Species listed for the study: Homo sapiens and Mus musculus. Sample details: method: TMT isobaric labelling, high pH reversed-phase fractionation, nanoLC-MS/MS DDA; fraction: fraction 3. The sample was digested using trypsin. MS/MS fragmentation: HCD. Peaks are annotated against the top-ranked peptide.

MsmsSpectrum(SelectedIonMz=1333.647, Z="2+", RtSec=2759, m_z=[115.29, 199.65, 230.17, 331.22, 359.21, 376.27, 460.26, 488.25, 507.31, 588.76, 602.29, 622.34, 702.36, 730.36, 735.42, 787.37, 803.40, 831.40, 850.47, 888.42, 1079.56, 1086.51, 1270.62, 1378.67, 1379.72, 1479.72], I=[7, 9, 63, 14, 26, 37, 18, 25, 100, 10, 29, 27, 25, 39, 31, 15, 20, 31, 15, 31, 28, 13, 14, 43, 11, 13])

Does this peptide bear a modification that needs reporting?
Yep: a TMT 6/10/11-plex tag on the N-terminus and a TMT 6/10/11-plex tag on K20.

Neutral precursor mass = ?
(m/z − 1.00728) × 2 = 2665.279 Da.

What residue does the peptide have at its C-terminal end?
K, lysine.

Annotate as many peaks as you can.
507.31 y(2), 230.17 whole tag, 1378.67 y(10), 730.36 b(4), 376.27 y(1), 831.40 b(5), 735.42 y(4), 888.42 b(6), 602.29 b(3), 1079.56 y(7), 622.34 y(3), 359.21 b(1), 488.25 b(2), 702.36 a(4), 460.26 a(2), 1270.62 b(10)-H2O, 331.22 a(1), 1086.51 b(8), 1479.72 y(11)

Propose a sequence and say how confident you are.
{"[+229.1629]-EENQTGPTTTPSDTQDLDMK[+229.1629]": "very high, 99%"}

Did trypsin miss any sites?
No.

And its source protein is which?
Paralemmin-1 (Palm, Q9Z0P4, Mus musculus), residues 354 to 373.

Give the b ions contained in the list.
b1, b2, b3, b4, b5, b6 and b8.

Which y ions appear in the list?
y1, y2, y3, y4, y7, y10 and y11.